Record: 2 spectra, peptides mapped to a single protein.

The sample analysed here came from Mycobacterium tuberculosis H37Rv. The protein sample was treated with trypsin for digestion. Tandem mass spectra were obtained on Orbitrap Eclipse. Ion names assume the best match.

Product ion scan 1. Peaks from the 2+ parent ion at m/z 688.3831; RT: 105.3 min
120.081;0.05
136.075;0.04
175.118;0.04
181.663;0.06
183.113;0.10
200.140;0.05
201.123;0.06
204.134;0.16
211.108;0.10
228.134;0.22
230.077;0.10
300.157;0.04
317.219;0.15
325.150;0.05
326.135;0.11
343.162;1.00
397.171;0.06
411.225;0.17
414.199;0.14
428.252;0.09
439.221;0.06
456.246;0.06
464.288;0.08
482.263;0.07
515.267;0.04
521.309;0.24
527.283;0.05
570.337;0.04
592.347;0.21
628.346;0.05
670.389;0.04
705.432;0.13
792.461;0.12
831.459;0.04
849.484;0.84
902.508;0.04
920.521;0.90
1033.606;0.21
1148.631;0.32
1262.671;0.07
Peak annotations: 204.13 -> y2+ +GK | 317.22 -> y3+ +L | 464.29 -> y4+ +F | 521.31 -> y5+ +G | 592.35 -> y6+ +A | 705.43 -> y7+ +L | 792.46 -> y8+ +S | 849.48 -> y9+ +G | 920.52 -> y10+ +A | 1033.61 -> y11+ +L | 1148.63 -> y12+ +D | 1262.67 -> y13+ +N | 228.13 -> b2+ +LN | 343.16 -> b3+ +D | 456.25 -> b4+ +L | 527.28 -> b5+ +A | 902.51 -> y10-H2O+ | 211.11 -> b2-NH3+ | 325.15 -> b3-H2O+ | 326.14 -> b3-NH3+ | 439.22 -> b4-NH3+ | 200.14 -> a2+ | 428.25 -> a4+ | 183.11 -> int(SL-H2O) | 201.12 -> int(SL) | 230.08 -> int(ND) | 300.16 -> int(DLA) | 414.20 -> int(NDLA) | 120.08 -> Imm-F
ID: LNDLAGSLAGFLGK
Posterior probability: 99%

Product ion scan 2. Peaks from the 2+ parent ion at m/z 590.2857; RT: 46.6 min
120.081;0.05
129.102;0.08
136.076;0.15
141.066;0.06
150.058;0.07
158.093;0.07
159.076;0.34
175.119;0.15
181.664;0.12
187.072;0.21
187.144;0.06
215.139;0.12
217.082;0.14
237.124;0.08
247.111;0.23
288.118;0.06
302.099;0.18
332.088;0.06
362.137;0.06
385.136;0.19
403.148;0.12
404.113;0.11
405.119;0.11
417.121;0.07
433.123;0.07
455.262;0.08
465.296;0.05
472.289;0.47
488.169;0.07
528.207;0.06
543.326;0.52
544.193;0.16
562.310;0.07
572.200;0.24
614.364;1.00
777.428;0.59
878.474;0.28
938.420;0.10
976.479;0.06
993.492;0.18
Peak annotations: 175.12 -> y1+ +R | 472.29 -> y4+ +PIS | 543.33 -> y5+ +A | 614.36 -> y6+ +A | 777.43 -> y7+ +Y | 878.47 -> y8+ +T | 187.07 -> b2+ +DA | 302.10 -> b3+ +D | 403.15 -> b4+ +T | 158.09 -> y1-NH3+ | 455.26 -> y4-NH3+ | 976.48 -> y9-NH3+ | 385.14 -> b4-H2O+ | 159.08 -> a2+ | 217.08 -> int(DT) | 288.12 -> int(ADT) | 136.08 -> Imm-Y
ID: DADTYAAPISR
Posterior probability: 99%

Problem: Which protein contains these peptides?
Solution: Restriction endonuclease (Rv3190c, O53336).

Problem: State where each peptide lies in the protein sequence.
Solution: LNDLAGSLAGFLGK (12-25), DADTYAAPISR (208-218).

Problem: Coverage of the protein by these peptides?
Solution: The protein has 421 residues and they cover 25 of them (6%).